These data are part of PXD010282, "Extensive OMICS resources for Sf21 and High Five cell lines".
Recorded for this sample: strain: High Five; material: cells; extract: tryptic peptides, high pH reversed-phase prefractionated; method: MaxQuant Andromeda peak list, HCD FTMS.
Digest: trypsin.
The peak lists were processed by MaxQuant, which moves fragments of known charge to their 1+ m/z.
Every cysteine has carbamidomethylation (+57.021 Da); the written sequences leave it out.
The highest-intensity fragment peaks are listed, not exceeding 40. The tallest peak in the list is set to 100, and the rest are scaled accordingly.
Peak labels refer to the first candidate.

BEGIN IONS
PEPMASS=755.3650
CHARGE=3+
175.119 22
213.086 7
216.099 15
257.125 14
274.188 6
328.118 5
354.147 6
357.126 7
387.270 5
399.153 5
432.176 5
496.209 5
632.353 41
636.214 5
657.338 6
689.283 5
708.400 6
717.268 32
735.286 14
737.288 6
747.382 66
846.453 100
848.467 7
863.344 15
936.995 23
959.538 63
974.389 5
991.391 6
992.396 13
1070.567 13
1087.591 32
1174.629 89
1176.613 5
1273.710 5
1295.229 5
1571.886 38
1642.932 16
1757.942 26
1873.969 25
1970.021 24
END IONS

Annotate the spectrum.
175.119 = y1 | 216.099 = int(SQ) | 257.125 = int(QQ) | 274.188 = y2 | 357.126 = b3-H2O | 387.270 = y3 | 632.353 = y5 | 636.214 = b5 | 717.268 = b6-H2O | 735.286 = b6 | 747.382 = y6 | 846.453 = y7 | 863.344 = b7 | 959.538 = y8 | 974.389 = b8-NH3 | 991.391 = b8 | 1070.567 = y9-NH3 | 1087.591 = y9 | 1174.629 = y10 | 1273.710 = y11

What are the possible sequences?
EMNM(ox)NVQQVSQLVDNMLVR
Chance of being right: 0.90
Alternatives: EM(ox)NMNVQQVSQLVDNMLVR (confidence 0.05)

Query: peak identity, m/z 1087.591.
m/z 1087.591 represents y9, namely the last 9 residues (QLVDNMLVR), charge 1+.

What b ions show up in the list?
b5, b6, b7 and b8.